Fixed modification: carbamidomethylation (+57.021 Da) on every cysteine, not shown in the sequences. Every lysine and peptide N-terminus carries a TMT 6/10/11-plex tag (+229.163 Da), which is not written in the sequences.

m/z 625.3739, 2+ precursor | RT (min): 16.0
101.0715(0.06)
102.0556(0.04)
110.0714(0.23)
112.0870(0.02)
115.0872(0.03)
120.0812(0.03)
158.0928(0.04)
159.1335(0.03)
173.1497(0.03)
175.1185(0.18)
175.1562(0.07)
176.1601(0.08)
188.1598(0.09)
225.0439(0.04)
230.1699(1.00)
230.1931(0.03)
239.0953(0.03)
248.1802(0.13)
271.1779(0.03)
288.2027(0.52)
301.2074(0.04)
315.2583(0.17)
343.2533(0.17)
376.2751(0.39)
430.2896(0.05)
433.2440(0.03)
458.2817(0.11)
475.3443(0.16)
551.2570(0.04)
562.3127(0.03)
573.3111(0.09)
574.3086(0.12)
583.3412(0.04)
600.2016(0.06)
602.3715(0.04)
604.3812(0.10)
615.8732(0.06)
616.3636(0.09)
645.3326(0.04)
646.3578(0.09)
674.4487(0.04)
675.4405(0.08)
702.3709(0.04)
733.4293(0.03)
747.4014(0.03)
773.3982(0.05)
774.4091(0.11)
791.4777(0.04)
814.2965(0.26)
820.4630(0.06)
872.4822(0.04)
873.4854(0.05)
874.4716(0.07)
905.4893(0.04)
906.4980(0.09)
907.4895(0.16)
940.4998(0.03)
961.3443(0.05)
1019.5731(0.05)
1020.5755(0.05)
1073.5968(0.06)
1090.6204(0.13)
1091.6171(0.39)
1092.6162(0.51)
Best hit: LSSEEVK (99%)
Formula: C49[13C]8H98N10[15N]2O18
Precursor error: +0.1 ppm
Backbone bonds with an ion: 6 of 6
Neutral mass: 1248.733 Da
Fragment ions: 230.1699: intact tag, 376.2751: y1, 315.2583: a1, 343.2533: b1, 907.4895: y6, 475.3443: y2, 604.3812: y3, 646.3578: b4, 616.3636: precursor-H2O^2, 874.4716: b6, 820.4630: y5, 430.2896: b2, 102.0556: immonium E, 733.4293: y4

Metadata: Derived from Gallus gallus. The sample: strain: specific-pathogen-free chicken; material: bursa of Fabricius; fraction: 5. The sample was digested using trypsin. The mass spectrometer used was Q Exactive Plus, with HCD as the fragmentation method.